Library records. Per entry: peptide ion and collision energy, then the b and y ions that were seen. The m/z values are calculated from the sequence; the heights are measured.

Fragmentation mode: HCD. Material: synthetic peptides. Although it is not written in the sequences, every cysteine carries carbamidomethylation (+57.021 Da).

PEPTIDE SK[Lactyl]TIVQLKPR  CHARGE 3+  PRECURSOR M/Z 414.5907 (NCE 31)
729.414  999 b6
477.808  679 y8 2+
272.172  643 y2
370.742  527 y6 2+
740.478  474 y6
641.409  437 y5
513.351  417 y4
288.155  325 b2
175.119  261 y1
400.267  181 y3
427.285  169 y7 2+
502.287  146 b4
389.203  145 b3
577.866  43 y9 2+
301.181  26 b5 2+
601.356  26 b5
853.562  20 y7
257.179  20 y4 2+
954.609  9 y8
200.637  5 y3 2+

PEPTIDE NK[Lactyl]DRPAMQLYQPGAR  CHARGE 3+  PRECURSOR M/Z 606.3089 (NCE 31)
400.230  999 y4
691.352  662 y6
175.119  485 y1
507.245  462 b8 2+
804.436  421 y7
528.289  342 y5
751.880  331 y13 2+
885.425  242 b7
315.166  213 b2
1013.483  175 b8
1126.567  150 b9
443.216  133 b7 2+
754.384  132 b6
694.367  116 y12 2+
563.787  115 b9 2+
303.178  115 y3
586.294  78 b4
246.156  60 y2
377.696  58 b6 2+
200.619  45 y4 2+
851.938  42 y14 2+
932.495  39 y8
532.271  35 y9 2+
1289.631  21 b10
709.348  18 b11 2+
645.319  16 b10 2+
293.651  12 b4 2+
342.177  11 b5 2+
1231.625  10 y11
152.092  6 y3 2+

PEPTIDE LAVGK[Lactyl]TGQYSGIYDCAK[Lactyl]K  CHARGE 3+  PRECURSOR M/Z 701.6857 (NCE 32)
147.113  999 y1
185.128  670 b2
827.462  619 b8
347.229  429 y2
418.266  327 y3
541.334  232 b5
414.235  202 b8 2+
1134.579  179 b11
1026.492  170 y8
642.382  169 b6
693.324  141 y5
990.525  133 b9
624.335  114 b12 2+
284.197  103 b3
513.750  53 y8 2+
699.404  52 b7
271.171  37 b5 2+
350.205  35 b7 2+
428.697  29 y6 2+
495.766  27 b9 2+
1461.668  21 y12
539.282  15 b10 2+
978.972  15 b17 2+
1077.557  15 b10
856.387  14 y6
578.297  7 y4
702.827  5 y11 2+

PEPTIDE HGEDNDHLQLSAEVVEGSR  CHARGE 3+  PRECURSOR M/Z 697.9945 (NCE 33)
403.147  999 b7 2+
933.464  901 y9
523.718  753 b9 2+
1046.548  666 y10
668.227  616 b6
1174.606  444 y11
846.432  353 y8
805.286  343 b7
459.689  302 b8 2+
175.119  292 y1
646.352  286 y6
775.394  272 y7
547.283  227 y5
319.172  207 y3
580.260  196 b10 2+
918.370  168 b8
1287.690  151 y12
195.088  144 b2
977.959  130 y18 2+
448.215  118 y4
439.157  114 b4
1046.429  82 b9
623.776  80 b11 2+
723.816  75 b13 2+
712.878  52 y13 2+

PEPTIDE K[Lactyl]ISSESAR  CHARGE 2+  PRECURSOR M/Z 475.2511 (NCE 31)
636.295  999 y6
749.379  152 y7
175.119  111 y1
549.263  104 y5
314.207  68 b2
333.188  53 y3
401.239  27 b3
462.231  23 y4
246.156  21 y2
375.193  9 y7 2+
309.161  9 b5 2+
352.677  6 b6 2+
318.651  6 y6 2+
617.314  4 b5